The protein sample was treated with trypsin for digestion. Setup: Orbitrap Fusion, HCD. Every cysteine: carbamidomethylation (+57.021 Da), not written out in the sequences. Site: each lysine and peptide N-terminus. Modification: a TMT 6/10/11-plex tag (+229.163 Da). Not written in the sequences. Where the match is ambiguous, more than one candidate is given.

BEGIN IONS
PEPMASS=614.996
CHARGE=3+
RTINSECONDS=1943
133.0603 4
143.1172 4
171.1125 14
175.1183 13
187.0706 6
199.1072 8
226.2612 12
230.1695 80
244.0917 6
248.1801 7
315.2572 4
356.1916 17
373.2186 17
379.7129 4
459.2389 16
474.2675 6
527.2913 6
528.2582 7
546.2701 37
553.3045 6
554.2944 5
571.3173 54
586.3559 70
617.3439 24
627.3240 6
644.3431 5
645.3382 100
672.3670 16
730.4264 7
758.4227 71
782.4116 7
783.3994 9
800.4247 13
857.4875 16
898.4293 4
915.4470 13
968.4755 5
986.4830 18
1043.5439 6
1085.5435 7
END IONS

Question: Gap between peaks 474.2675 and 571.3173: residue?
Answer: The separation is 97.0498, consistent with proline (P) at residue mass 97.0528.

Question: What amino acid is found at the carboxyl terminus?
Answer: Arginine, i.e. R.

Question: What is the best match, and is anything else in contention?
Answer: NDSVIVADQTPTPTR, 99%

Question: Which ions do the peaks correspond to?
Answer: 143.1172 is internal VA-CO, 171.1125 is internal VA, 175.1183 is y1, 187.0706 is internal AD, 199.1072 is internal TP, 230.1695 is intact tag, 244.0917 is internal DQ, 356.1916 is y3-NH3, 373.2186 is y3, 459.2389 is b2, 474.2675 is y4, 528.2582 is b3-H2O, 546.2701 is b3, 553.3045 is y5-H2O, 554.2944 is y5-NH3, 571.3173 is y5, 617.3439 is a4, 627.3240 is b4-H2O, 645.3382 is b4, 672.3670 is y6, 730.4264 is a5, 758.4227 is b5, 782.4116 is y7-H2O, 783.3994 is y7-NH3, 800.4247 is y7, 857.4875 is b6, 898.4293 is y8-NH3, 915.4470 is y8, 968.4755 is y9-H2O, 986.4830 is y9, 1043.5439 is b8, 1085.5435 is y10

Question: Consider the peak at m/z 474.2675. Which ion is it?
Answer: Identity of m/z 474.2675: y4 - the last 4 residues (TPTR), charge 1+.